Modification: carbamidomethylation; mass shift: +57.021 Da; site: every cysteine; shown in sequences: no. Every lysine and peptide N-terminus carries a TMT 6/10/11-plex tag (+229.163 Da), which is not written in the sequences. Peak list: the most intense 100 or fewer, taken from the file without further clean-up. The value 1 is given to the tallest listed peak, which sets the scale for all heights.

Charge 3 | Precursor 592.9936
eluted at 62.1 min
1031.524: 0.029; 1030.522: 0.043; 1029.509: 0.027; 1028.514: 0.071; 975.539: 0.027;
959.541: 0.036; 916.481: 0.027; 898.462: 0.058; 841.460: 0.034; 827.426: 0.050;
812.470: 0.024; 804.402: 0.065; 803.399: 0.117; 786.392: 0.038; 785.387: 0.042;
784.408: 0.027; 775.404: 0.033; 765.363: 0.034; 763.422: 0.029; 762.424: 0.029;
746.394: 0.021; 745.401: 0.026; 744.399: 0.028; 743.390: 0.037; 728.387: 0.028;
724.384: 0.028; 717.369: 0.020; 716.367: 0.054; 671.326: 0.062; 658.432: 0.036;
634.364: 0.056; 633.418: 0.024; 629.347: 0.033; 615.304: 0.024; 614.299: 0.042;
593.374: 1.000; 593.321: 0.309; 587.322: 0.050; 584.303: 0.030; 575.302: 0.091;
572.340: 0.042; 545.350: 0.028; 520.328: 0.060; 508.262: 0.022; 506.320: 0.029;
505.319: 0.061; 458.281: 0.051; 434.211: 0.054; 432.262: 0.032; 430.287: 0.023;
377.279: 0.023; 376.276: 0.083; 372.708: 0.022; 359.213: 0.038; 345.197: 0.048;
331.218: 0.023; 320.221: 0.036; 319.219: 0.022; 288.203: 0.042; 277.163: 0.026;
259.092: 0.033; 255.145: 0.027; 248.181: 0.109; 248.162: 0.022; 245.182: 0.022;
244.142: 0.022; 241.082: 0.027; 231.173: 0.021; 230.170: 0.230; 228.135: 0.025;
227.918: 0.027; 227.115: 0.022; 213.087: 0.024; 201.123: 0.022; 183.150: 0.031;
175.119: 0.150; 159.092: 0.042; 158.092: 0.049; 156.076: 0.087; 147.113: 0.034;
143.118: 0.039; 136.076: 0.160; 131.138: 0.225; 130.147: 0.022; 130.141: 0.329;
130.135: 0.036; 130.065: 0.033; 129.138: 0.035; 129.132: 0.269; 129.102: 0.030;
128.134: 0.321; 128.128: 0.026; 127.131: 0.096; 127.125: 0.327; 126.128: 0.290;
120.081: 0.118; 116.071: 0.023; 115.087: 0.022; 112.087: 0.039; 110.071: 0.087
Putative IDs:
1. DLEESIVQEEK, 0.99
Modified residues: only the fixed ones; Formula: C71[13C]8H131N15[15N]2O28; Mass error: +1.8 ppm; Matched intensity: 44%; Bonds covered: 10 of 10; Protein match: TBC1 domain family member 2B (TBC1D2B, Q9UPU7); Protein positions: 263-273; Precursor neutral mass: 1775.959 Da; Order not shown by the fragments: none
Explained peaks: reporter at 126.128, reporter at 127.125, reporter at 127.131, reporter at 128.128, reporter at 128.134, reporter at 129.132, reporter at 129.138, reporter at 130.135, reporter at 130.141, reporter at 130.147, reporter at 131.138, cleaved tag at 230.170, cleaved tag isotope at 231.173, b1 at 345.197, y4-H2O^2+ at 372.708, y1 at 376.276, y1 isotope at 377.279, a2 at 430.287, b2 at 458.281, y2 at 505.319, y2 isotope at 506.320, b3 at 587.322, y3 at 634.364, b4 at 716.367, b4 isotope at 717.369, y4 at 762.424, y4 isotope at 763.422, a5 at 775.404, b5-H2O at 785.387, b5-H2O isotope at 786.392, b5 at 803.399, b5 isotope at 804.402, b6 at 916.481

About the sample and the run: Species sampled: Homo sapiens. The sample: strain: HEK293; material: cell lysate; treatment: anti-myc co-immunoprecipitation (PMP22 bait); extract: anti-myc immunoprecipitate; method: TMT 6-plex, MudPIT LC-MS/MS. Enzyme used for proteolysis: trypsin. Precursor fragmentation: HCD.